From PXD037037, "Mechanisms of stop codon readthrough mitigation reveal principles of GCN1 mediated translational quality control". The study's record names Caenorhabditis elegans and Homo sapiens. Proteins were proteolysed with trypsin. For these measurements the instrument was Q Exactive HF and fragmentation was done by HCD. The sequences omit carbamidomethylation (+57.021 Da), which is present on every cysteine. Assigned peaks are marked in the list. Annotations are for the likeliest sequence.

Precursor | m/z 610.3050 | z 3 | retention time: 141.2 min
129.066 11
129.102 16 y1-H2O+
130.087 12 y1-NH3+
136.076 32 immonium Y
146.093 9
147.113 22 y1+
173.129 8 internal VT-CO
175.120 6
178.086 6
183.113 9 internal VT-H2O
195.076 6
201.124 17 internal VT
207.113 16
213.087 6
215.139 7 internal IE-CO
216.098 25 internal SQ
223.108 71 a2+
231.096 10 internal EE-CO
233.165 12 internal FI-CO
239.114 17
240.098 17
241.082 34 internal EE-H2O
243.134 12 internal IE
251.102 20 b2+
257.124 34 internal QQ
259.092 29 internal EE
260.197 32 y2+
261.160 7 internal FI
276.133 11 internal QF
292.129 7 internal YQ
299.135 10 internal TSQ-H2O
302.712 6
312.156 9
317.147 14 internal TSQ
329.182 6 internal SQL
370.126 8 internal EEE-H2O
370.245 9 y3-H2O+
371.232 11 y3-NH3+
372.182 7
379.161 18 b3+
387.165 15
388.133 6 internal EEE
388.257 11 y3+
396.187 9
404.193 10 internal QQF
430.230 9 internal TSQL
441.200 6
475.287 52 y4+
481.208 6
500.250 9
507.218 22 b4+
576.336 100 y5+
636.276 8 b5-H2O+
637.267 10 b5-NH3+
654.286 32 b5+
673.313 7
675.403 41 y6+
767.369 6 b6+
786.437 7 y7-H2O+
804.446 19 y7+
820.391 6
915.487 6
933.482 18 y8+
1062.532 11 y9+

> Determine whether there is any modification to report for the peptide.
The answer is no.

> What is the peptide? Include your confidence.
SYQQFIEEEVTSQLK
Probability: 0.99
Other candidates: none

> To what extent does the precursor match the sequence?
With a calculated m/z of 610.3036, the error comes to +2.2 ppm.

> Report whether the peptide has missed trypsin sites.
None were missed.

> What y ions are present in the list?
y1, y2, y3, y4, y5, y6, y7, y8 and y9.

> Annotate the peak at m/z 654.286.
The ion b5+ accounts for m/z 654.286: the first 5 residues (SYQQF), charge 1+.